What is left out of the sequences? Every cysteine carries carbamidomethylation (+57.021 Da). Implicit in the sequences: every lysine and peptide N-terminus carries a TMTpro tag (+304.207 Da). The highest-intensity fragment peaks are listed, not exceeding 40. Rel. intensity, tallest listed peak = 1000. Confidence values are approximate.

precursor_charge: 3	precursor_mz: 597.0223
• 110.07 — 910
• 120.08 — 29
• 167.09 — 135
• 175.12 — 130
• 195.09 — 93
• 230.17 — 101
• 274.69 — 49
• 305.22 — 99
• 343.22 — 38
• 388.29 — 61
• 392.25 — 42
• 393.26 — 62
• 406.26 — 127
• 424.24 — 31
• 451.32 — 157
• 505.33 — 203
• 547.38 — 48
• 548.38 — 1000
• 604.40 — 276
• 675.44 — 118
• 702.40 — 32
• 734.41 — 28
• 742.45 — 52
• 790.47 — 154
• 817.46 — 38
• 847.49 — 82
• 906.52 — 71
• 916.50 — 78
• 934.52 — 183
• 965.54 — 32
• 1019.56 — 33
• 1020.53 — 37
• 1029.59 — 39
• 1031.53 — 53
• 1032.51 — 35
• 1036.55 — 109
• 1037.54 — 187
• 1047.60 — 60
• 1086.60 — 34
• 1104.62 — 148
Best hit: TVVADGSLGHPK (confidence 99%)
Mods: only the fixed ones
Formula: C67[13C]14H135N17[15N]4O23
Calculated monoisotopic mass: 1788.0391 Da
Explained intensity: 78%
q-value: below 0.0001
Species: Mus musculus
Precursor neutral mass: 1788.045 Da
Residues whose order the peaks leave open: none
Explained peaks: 110.07 [imm H], 167.09 [GH-CO internal], 195.09 [GH internal], 274.69 [y2^2], 305.22 [intact tag], 343.22 [y3^2], 406.26 [b1], 451.32 [y1], 505.33 [b2], 548.38 [y2], 604.40 [b3], 675.44 [b4], 742.45 [y4], 790.47 [b5], 847.49 [b6], 906.52 [a7], 916.50 [b7-H2O], 934.52 [b7], 1029.59 [b8-H2O], 1047.60 [b8], 1104.62 [b9]

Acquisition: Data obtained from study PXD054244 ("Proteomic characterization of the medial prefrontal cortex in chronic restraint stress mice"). Material from Mus musculus was analysed. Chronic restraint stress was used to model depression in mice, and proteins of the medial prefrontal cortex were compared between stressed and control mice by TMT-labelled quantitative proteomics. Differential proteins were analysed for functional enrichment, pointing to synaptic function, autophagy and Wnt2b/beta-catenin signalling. Sample conditions: material: medial prefrontal cortex. Cleavage enzyme: trypsin. The instrument used was Orbitrap Fusion Lumos.